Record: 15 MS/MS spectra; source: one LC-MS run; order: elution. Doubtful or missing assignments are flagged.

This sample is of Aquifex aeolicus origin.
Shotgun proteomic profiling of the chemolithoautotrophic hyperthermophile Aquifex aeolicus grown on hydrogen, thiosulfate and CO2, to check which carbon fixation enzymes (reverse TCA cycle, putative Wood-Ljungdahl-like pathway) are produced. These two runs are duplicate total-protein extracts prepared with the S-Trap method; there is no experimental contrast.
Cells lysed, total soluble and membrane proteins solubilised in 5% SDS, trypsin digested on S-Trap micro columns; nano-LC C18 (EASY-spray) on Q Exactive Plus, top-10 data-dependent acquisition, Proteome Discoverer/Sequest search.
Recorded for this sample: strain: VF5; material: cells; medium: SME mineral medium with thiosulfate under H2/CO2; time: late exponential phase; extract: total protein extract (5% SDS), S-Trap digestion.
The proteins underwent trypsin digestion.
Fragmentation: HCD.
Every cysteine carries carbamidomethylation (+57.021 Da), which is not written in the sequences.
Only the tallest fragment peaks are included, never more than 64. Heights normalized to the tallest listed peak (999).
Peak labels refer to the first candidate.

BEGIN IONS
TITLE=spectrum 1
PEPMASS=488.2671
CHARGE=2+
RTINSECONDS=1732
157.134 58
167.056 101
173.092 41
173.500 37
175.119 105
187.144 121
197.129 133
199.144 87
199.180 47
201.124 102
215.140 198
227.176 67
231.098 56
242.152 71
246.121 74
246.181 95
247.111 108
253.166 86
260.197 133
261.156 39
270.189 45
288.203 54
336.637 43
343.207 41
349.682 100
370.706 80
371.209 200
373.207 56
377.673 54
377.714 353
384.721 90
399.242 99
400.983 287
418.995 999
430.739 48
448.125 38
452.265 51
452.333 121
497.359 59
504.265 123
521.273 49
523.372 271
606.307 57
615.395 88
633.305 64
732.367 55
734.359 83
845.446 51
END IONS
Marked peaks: none
Sequences that fit: unassigned

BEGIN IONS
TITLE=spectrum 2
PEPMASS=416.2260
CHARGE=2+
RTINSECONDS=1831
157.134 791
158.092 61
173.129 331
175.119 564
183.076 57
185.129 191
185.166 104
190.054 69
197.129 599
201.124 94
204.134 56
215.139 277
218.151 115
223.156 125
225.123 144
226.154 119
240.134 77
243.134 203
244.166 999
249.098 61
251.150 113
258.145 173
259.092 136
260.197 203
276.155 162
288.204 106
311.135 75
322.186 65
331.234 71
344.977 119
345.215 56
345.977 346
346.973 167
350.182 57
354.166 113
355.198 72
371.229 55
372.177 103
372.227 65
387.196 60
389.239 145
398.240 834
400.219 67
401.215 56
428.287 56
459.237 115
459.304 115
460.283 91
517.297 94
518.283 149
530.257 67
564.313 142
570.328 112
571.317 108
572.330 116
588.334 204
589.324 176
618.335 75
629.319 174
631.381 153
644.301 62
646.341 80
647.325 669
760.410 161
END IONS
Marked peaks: 276.155 is y2; 389.239 is y3; 518.283 is y4; 647.325 is y5; 760.410 is y6; 185.129 is b2; 258.145 is y2-H2O; 371.229 is y3-H2O; 629.319 is y5-H2O; 157.134 is a2; 354.166 is int. LEE-H2O; 372.177 is int. LEE
Sequences that fit:
1. ALEEIEK	90%
Theoretical neutral mass: 830.4385 Da
Error: -1.3 ppm
Residues whose order the peaks leave open: E6-K7

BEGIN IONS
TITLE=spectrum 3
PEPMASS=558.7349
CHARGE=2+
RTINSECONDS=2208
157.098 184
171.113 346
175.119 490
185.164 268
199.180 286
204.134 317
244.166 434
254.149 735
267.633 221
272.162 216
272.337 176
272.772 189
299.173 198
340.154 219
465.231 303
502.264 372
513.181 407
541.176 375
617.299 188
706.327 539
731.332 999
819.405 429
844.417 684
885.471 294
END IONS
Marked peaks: none
Sequences that fit: unknown

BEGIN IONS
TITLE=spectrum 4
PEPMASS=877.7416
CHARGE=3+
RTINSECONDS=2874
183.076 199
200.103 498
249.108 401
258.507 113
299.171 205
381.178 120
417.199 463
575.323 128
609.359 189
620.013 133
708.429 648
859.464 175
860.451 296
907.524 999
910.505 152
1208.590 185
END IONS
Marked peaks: none
Sequences that fit: no peptide assigned

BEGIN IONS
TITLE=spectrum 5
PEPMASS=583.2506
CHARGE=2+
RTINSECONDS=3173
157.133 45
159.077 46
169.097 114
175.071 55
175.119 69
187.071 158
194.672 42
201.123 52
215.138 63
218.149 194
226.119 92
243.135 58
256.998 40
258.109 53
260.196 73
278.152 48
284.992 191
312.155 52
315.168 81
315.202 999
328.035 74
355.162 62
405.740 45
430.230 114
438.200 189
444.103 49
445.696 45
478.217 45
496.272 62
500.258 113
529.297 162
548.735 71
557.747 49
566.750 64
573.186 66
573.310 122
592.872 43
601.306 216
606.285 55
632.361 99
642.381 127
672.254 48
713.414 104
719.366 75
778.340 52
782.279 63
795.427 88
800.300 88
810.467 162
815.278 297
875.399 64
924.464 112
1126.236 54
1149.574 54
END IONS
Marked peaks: none
Sequences that fit: not identified

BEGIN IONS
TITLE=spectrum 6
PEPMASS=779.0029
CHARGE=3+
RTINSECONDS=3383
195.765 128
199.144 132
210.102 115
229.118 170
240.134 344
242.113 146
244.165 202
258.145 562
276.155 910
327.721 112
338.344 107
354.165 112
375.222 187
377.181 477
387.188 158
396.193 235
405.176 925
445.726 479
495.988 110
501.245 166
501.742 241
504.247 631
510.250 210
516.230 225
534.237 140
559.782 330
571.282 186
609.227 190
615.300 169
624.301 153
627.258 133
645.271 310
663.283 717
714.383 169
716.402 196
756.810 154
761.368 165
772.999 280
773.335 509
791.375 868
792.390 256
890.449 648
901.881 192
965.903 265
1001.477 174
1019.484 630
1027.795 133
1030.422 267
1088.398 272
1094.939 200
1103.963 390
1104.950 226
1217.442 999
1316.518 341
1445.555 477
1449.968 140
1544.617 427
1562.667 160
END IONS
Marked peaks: none
Sequences that fit: not identified

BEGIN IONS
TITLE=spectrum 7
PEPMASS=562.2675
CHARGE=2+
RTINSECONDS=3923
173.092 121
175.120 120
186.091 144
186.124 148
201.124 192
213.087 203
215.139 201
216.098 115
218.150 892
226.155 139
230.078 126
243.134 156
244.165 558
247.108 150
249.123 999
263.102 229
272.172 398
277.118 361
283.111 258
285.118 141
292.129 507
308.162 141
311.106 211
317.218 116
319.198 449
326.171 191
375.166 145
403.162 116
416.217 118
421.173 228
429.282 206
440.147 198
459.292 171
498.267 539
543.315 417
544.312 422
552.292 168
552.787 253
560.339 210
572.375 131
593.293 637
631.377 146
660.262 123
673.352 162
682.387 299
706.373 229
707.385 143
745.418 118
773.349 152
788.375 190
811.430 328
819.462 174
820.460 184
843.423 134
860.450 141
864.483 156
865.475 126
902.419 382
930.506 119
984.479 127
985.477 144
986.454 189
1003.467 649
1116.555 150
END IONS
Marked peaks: none
Sequences that fit: no peptide assigned

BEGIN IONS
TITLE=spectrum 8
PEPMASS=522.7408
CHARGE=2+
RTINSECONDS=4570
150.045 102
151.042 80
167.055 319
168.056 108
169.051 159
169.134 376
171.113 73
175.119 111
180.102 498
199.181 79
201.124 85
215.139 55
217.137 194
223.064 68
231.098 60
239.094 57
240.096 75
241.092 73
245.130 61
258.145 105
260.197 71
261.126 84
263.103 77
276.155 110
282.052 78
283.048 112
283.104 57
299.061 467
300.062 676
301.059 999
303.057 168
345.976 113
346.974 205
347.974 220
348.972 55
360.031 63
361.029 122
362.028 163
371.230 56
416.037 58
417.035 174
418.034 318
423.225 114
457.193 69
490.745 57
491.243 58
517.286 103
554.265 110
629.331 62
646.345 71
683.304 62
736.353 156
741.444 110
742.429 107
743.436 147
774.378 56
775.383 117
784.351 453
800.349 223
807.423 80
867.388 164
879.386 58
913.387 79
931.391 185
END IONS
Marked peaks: 276.155 is y2; 423.225 is y3; 554.265 is y4; 683.304 is y5; 784.351 is y6; 931.391 is y7; 261.126 is b2; 258.145 is y2-H2O; 867.388 is y7-CH4SO; 913.387 is y7-H2O; 457.193 is y7-H2O^2
Sequences that fit:
1. LM[Oxidation]TEMFEK	90%
Theoretical neutral mass: 1043.4668 Da
Error: +0.3 ppm
From protein: Putative carboxymethylenebutenolidase (aq_1997, O67802)
Protein's organism: Aquifex aeolicus
Residues whose order the peaks leave open: E7-K8

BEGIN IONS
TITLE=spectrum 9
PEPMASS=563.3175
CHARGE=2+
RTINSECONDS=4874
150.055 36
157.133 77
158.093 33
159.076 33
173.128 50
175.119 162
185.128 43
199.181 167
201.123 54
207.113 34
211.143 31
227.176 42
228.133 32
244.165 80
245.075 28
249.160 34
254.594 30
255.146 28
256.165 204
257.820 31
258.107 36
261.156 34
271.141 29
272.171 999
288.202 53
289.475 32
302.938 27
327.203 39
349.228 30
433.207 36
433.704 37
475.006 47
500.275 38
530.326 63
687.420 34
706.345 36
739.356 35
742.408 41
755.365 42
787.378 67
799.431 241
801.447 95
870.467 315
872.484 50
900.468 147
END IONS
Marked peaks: none
Sequences that fit: no confident match

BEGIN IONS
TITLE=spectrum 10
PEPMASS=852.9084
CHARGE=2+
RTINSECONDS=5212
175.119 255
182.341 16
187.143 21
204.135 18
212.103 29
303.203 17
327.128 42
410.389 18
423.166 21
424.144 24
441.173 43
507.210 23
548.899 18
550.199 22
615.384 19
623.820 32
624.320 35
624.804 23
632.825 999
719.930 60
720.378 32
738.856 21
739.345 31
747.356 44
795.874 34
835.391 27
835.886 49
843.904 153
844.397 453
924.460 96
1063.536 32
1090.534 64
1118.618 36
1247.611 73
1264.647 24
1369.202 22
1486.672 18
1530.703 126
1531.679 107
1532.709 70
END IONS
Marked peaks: none
Sequences that fit: no peptide assigned

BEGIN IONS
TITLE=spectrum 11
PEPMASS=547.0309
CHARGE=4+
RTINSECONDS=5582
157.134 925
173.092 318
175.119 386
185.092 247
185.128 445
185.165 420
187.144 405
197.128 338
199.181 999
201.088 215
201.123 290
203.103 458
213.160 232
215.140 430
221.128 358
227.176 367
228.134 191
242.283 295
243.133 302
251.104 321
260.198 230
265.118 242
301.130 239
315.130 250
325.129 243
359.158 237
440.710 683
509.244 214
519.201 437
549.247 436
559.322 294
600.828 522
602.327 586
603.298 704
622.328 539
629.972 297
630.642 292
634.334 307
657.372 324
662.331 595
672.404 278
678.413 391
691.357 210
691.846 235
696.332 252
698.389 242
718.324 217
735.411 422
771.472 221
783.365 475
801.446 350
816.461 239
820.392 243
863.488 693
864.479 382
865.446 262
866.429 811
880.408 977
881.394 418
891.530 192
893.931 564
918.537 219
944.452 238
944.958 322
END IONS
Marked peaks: 603.298 is y5; 718.324 is y6; 691.357 is y12^2; 820.392 is y14^2; 893.931 is y15^2; 944.452 is y16^2; 629.972 is y16^3; 185.128 is b2; 157.134 is a2; 944.958 is y16^2 13C
Sequences that fit:
1. ALITFEEHGLVEKDPETEK	90%
Theoretical neutral mass: 2184.0950 Da
Error: -0.2 ppm
From protein: IclR family transcriptional regulator (aq_1510, O67479)
Protein's organism: Aquifex aeolicus
Residues whose order the peaks leave open: A1-L2, H8-K13, P15-K19

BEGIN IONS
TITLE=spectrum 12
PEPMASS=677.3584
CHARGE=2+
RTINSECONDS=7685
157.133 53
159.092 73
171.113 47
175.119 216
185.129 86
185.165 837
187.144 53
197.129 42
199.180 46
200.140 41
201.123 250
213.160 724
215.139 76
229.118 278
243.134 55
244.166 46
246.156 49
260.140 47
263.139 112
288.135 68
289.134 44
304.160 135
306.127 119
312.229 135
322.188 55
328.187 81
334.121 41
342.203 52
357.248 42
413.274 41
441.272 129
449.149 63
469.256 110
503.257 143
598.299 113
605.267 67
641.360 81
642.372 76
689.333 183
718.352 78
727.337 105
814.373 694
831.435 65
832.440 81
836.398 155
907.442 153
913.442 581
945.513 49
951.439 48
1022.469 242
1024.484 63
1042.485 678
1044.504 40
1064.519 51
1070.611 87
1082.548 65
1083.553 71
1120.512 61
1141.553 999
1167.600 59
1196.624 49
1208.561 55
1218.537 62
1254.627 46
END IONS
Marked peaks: none
Sequences that fit: no reliable match
A peptide near this m/z would explain some peaks: M[Oxidation]WDAFWGAEAR (2+, m/z 678.30): 175.119 is y1; 246.156 is y2; 334.121 is b2; 449.149 is b3; 503.257 is y5; 689.333 is y6; 907.442 is y8; 1022.469 is y9

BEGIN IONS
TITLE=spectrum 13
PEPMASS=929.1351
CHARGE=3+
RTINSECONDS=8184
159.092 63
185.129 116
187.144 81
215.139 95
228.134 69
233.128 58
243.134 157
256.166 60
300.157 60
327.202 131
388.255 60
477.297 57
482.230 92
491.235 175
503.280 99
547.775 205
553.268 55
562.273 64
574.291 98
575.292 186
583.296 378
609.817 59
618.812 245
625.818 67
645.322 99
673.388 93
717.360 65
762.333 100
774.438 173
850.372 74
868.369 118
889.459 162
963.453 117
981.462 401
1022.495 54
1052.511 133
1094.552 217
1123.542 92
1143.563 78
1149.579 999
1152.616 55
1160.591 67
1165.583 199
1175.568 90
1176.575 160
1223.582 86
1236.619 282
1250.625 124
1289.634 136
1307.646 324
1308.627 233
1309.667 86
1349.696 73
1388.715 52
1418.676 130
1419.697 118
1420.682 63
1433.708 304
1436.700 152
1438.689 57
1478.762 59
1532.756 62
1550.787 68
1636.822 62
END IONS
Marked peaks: none
Sequences that fit: unknown

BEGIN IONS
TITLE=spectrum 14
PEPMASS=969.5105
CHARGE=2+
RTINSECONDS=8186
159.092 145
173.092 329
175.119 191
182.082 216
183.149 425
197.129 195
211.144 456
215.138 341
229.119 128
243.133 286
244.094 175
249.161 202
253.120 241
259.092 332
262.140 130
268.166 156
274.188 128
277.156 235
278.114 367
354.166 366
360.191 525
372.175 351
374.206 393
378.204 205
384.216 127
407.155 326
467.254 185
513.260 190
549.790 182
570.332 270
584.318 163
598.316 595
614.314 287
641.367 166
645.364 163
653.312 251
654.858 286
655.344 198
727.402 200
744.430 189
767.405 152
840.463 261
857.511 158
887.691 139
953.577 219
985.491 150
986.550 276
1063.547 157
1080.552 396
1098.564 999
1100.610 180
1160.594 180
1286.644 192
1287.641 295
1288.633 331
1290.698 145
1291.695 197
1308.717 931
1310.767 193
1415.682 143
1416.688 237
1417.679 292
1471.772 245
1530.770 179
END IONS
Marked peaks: none
Sequences that fit: no reliable match

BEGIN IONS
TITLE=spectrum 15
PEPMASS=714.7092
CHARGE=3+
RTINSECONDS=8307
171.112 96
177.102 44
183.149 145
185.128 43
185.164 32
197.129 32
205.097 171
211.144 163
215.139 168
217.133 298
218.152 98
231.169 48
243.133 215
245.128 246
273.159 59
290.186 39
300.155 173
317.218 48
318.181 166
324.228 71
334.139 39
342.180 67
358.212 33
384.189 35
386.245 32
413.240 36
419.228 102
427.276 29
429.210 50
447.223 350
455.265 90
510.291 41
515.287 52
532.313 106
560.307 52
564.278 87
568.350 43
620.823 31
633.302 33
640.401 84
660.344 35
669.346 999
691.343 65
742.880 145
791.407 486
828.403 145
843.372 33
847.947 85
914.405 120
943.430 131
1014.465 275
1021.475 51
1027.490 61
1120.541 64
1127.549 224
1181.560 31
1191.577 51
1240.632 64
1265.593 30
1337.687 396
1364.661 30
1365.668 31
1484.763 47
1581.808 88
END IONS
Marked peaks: none
Sequences that fit: none found
A peptide near this m/z would explain some peaks: FGIEIPFPIIADHNMEVAK (3+, m/z 714.37): 205.097 is b2; 218.152 is y2; 317.218 is y3; 318.181 is b3; 447.223 is b4; 560.307 is b5; 691.343 is y6; 828.403 is y7; 943.430 is y8; 1014.465 is y9; 1127.549 is y10; 1240.632 is y11; 1337.687 is y12; 1484.763 is y13; 1581.808 is y14